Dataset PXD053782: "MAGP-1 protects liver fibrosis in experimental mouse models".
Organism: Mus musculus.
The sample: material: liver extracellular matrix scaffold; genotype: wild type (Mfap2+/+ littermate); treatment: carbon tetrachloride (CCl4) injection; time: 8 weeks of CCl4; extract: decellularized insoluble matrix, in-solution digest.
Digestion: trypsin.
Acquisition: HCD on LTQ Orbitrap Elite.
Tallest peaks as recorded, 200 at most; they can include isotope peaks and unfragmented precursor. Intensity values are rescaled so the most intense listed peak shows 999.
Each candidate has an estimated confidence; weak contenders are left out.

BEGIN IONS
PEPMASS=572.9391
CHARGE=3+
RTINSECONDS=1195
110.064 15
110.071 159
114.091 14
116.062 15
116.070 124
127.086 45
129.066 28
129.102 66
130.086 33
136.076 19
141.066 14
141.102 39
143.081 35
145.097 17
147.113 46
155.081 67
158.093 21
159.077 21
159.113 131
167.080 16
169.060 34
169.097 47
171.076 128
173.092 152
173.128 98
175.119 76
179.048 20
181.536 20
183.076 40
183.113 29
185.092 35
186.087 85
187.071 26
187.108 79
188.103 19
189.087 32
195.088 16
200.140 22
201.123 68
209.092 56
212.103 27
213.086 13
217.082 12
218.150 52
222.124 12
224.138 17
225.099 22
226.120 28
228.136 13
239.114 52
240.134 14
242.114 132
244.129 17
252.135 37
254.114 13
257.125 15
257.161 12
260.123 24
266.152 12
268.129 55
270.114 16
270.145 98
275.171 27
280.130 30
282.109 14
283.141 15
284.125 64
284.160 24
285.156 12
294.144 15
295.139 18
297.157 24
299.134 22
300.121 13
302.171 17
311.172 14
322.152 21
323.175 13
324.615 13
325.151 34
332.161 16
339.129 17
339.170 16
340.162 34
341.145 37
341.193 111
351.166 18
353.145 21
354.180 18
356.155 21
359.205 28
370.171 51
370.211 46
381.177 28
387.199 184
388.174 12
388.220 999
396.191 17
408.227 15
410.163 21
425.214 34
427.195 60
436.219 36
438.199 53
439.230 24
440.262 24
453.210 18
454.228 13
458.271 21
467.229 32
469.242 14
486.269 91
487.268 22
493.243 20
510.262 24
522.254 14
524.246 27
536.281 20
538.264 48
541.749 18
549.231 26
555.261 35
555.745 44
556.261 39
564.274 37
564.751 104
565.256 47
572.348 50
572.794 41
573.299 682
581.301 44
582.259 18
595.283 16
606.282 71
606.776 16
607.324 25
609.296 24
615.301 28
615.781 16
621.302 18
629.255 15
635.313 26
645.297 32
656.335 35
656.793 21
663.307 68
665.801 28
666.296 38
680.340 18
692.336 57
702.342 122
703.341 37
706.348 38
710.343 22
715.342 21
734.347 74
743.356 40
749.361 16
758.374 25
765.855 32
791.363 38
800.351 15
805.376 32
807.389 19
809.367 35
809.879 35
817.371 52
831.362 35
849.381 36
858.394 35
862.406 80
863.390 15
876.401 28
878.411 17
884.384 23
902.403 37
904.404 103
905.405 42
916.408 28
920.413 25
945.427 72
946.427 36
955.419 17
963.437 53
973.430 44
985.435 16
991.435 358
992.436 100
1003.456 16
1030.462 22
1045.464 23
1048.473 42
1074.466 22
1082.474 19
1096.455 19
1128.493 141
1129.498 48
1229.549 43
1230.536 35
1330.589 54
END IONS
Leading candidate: VSTVTTHSSDSEVPS(fo)R (very likely, 85%)
Mods: formylation on S15 | Molecular formula: C69H113N21O30 | Explained intensity: 27% | Bonds covered: 13 of 15 | Protein match: Clusterin (Clu, Q06890)
What each peak is:
| m/z | ion |
|---|---|
| 991.435 | y9 |
| 387.199 | y3 |
| 110.071 | immonium H |
| 1128.493 | y10 |
| 159.113 | a2 |
| 702.342 | y6 |
| 564.751 | y10++ |
| 904.404 | y8 |
| 992.436 | y9 13C |
| 270.145 | b3-H2O |
| 486.269 | y4 |
| 187.108 | b2 |
| 175.119 | y1 |
| 427.195 | int(TTHS) |
| 817.371 | y7 |
| 370.171 | y3-NH3 |
| 1129.498 | y10 13C |
| 169.097 | b2-H2O |
| 565.256 | y10++ 13C |
| 555.745 | y10-H2O++ |
| 973.430 | y9-H2O |
| 1229.549 | y11 |
| 905.405 | y8 13C |
| 703.341 | y6 13C |
| 809.367 | y15++ |
| 340.162 | int(TTH) |
| 765.855 | y14++ |
| 665.801 | b13++ |
| 615.301 | y5 |
| 439.230 | int(VTTH) |
| 284.160 | int(TVT-H2O) |
| 487.268 | y4 13C |
| 158.093 | y1-NH3 |
| 322.152 | int(TTH-H2O) |
| 715.342 | y13++ |
| 302.171 | int(TVT) |
| 800.351 | y7-NH3 |
| 469.242 | y4-NH3 |